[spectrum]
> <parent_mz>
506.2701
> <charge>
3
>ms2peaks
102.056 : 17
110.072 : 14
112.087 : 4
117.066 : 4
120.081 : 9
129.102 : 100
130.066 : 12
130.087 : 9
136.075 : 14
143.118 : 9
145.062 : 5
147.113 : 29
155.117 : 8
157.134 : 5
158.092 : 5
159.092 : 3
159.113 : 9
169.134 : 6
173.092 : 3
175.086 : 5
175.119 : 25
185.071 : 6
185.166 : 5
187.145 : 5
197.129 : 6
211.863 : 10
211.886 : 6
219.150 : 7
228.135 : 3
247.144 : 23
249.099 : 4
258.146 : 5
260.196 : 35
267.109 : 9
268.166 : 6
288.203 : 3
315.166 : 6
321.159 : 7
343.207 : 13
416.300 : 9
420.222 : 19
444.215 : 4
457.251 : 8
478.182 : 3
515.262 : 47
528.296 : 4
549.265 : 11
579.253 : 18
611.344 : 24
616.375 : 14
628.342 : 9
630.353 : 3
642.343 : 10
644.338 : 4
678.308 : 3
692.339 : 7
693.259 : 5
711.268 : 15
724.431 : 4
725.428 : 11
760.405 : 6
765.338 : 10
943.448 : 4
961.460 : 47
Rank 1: SGIGIKPVSEEGTSR (prob. 99%)
Elemental formula: C63H109N19O24
Calculated mass: 1515.7893 Da
Precursor error: -0.5 ppm
Matched intensity: 22%
Cleavages seen: 9 of 14
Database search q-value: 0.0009
Source protein: Isocitrate dehydrogenase [NADP] (icd, P39126)
Protein's organism: Bacillus subtilis
Neutral mass: 1515.788 Da
Peptide ends: one end was not made by the enzyme
Residues the ladder does not order: S1-G2, I5-K6, P7-V8, G12-S14
Peak annotations: 175.119 -> y1 +R; 420.222 -> y4 +GTS; 549.265 -> y5 +E; 678.308 -> y6 +E; 765.338 -> y7 +S; 961.460 -> y9 +PV; 145.062 -> b2 +SG; 258.146 -> b3 +I; 315.166 -> b4 +G; 158.092 -> y1-NH3; 943.448 -> y9-H2O; 117.066 -> a2; 228.135 -> int(GIG); 102.056 -> immonium E; 112.087 -> immonium R-NH3

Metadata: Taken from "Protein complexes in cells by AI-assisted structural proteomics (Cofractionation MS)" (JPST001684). Material from Bacillus subtilis subsp. subtilis str. 168 was analysed. Peptides were generated by digestion with trypsin. Data were collected on Q Exactive.